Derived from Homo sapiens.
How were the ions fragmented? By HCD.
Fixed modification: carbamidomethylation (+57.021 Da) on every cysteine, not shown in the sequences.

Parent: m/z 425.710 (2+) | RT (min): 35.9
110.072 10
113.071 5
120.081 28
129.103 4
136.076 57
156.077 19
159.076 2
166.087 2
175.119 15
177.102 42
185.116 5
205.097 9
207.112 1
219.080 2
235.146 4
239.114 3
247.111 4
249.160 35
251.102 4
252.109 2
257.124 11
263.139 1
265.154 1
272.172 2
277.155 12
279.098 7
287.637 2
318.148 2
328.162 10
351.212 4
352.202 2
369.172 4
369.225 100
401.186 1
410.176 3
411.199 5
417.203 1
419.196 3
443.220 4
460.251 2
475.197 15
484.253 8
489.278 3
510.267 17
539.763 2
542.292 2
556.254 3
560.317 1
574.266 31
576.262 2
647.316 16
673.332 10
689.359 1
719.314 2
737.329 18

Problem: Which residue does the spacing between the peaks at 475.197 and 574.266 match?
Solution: Taking the difference yields 99.069, in agreement with valine (V), residue mass 99.068.

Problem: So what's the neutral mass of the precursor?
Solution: The expression (m/z − 1.00728) × 2 evaluates to 849.405 Da.

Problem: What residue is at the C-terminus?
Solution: H = histidine.

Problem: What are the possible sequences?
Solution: IYVM(+15.99)ATH
Confidence: secure

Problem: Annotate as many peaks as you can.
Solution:
110.072	imm. H
136.076	imm. Y
156.077	y1
219.080	M(+15.99)A internal
235.146	YV-CO internal
239.114	y2-H2O
247.111	VM(+15.99) internal
249.160	a2
257.124	y2
263.139	YV internal
277.155	b2
287.637	y5++
318.148	VM(+15.99)A internal
328.162	y3
369.172	y6++
410.176	YVM(+15.99) internal
411.199	y4-CH4SO
419.196	VM(+15.99)AT internal
475.197	y4
510.267	y5-CH4SO
556.254	y5-H2O
574.266	y5
673.332	y6-CH4SO
719.314	y6-H2O
737.329	y6

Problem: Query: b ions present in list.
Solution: b2.

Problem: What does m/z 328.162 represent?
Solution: m/z 328.162: y3, the last 3 residues (ATH), charge 1+.

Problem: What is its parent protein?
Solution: Phosphoribosyl pyrophosphate synthase-associated protein 1 (PRPSAP1, Q14558), residues 280 to 286.

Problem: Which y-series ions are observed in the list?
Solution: y1, y2, y3, y4, y5 and y6.